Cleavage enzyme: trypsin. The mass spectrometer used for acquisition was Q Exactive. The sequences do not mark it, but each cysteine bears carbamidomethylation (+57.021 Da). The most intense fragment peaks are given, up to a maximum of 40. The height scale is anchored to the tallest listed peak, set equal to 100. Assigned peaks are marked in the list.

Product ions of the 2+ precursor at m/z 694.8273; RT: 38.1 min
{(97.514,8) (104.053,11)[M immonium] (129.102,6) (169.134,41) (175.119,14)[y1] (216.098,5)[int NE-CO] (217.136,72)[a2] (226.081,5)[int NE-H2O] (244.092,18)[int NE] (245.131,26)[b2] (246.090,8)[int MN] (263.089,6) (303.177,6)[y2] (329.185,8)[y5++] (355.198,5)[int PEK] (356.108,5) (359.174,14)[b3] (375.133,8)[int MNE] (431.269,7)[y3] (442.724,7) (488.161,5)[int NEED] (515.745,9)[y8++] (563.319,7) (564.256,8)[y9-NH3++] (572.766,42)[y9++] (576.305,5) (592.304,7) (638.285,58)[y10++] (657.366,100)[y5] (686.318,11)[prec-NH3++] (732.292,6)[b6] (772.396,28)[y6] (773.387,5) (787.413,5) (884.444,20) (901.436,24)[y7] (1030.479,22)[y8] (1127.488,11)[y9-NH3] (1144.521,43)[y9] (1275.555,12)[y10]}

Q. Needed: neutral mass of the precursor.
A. 1387.640 Da = 2 × (m/z − 1.00728).

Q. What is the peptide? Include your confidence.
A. IMNEEDPEKQR
P(correct): 99%
Also possible: nothing close

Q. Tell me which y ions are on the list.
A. y1, y2, y3, y5, y6, y7, y8, y9 and y10.

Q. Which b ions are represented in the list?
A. b2, b3 and b6.

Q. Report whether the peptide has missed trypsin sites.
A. 1: after K9.